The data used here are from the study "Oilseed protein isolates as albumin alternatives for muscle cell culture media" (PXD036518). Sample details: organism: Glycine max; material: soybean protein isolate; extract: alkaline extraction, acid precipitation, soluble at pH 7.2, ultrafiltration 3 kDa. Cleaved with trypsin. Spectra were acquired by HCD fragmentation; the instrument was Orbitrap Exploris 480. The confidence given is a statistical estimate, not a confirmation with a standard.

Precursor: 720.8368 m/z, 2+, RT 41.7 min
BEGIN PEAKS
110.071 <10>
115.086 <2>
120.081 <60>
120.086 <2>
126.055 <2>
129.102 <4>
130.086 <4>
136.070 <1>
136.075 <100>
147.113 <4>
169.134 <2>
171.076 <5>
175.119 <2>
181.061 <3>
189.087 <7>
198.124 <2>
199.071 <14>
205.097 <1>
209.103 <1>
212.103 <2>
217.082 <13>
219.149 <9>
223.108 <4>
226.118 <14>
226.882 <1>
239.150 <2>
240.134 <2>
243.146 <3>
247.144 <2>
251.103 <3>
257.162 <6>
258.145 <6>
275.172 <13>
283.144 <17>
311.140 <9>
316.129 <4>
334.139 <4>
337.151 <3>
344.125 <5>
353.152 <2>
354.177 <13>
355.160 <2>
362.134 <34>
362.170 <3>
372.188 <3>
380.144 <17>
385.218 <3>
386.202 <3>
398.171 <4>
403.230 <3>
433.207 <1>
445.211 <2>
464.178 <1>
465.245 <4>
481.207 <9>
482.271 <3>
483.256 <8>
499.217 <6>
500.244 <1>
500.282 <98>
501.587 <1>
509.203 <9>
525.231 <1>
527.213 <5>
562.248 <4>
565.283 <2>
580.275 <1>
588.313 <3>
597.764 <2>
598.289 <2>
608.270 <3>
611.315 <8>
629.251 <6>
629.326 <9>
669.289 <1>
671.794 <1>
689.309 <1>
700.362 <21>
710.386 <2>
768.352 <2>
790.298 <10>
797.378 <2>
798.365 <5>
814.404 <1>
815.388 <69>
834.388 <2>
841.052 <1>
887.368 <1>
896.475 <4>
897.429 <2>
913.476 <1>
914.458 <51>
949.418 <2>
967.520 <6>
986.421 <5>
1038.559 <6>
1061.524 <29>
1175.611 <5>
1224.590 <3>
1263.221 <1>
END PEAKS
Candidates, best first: {"ESYFVDAQ(deam)PQQK": 0.99}
Modified residues: deamidation on Q8
Calculated monoisotopic mass: 1439.6569 Da
Error: +1.5 ppm
Cleavages seen: 10 of 11
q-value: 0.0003
Order taken from the database: E1-S2
Annotation:
| m/z | ion |
|---|---|
| 147.11 | y1 +K |
| 275.17 | y2 +Q |
| 403.23 | y3 +Q |
| 500.28 | y4 +P |
| 629.33 | y5 +Q(deam) |
| 700.36 | y6 +A |
| 815.39 | y7 +D |
| 914.46 | y8 +V |
| 1061.52 | y9 +F |
| 1224.59 | y10 +Y |
| 217.08 | b2 +ES |
| 380.14 | b3 +Y |
| 527.21 | b4 +F |
| 129.10 | y1-18 |
| 130.09 | y1-17 |
| 257.16 | y2-18 |
| 258.15 | y2-17 |
| 385.22 | y3-18 |
| 386.20 | y3-17 |
| 482.27 | y4-18 |
| 483.26 | y4-17 |
| 797.38 | y7-18 |
| 798.37 | y7-17 |
| 897.43 | y8-17 |
| 199.07 | b2-18 |
| 362.13 | b3-18 |
| 509.20 | b4-18 |
| 608.27 | b5-18 |
| 189.09 | a2 |
| 499.22 | a4 |
| 198.12 | internal-PQ-28 |
| 219.15 | internal-FV-28 |
| 223.11 | internal-SY-28 |
| 226.12 | internal-PQ |
| 247.14 | internal-FV |
| 251.10 | internal-SY |
| 283.14 | internal-YF-28 |
| 311.14 | internal-YF |
| 354.18 | internal-PQQ |
| 355.16 | internal-Q(deam)PQ |
| 362.17 | internal-FVD |
| 398.17 | internal-SYF |
| 433.21 | internal-FVDA |
| 525.23 | internal-YFVD |
| 120.08 | imm F |
| 136.08 | imm Y |